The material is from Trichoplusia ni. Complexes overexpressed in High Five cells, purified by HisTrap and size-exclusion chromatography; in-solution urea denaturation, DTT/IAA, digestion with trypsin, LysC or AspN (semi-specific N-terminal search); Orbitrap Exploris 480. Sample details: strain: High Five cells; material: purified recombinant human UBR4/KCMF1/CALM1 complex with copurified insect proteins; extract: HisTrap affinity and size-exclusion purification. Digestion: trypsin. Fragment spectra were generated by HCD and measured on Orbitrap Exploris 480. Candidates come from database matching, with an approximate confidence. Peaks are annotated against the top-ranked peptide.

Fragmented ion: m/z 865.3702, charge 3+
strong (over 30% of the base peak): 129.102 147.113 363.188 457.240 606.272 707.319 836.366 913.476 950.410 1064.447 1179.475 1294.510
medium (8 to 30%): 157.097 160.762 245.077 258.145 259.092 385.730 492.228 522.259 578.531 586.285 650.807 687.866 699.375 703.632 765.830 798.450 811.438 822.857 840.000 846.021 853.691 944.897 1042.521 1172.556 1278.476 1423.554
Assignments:
  129.102 a1
  147.113 y1
  157.097 b1
  245.077 int(DE)
  258.145 y2-H2O
  259.092 int(EE)
  363.188 y3
  457.240 b7++
  492.228 y4
  586.285 b9++
  606.272 y5
  650.807 b10++
  699.375 b5
  707.319 y6
  765.830 b12++
  798.450 b6
  822.857 b13++
  836.366 y7
  913.476 b7
  950.410 y8
  1042.521 b8
  1064.447 y9
  1179.475 y10
  1294.510 y11
  1423.554 y12
Call: [Carbamyl]-IRKEEVDEEEDDNNETNESEK
P(correct): 85%
Close rivals: other (15%)
Error: -0.5 ppm | Backbone bonds with an ion: 16 of 20 | Species: Trichoplusia ni | Residues the ladder does not order: R2-E5, S19-E20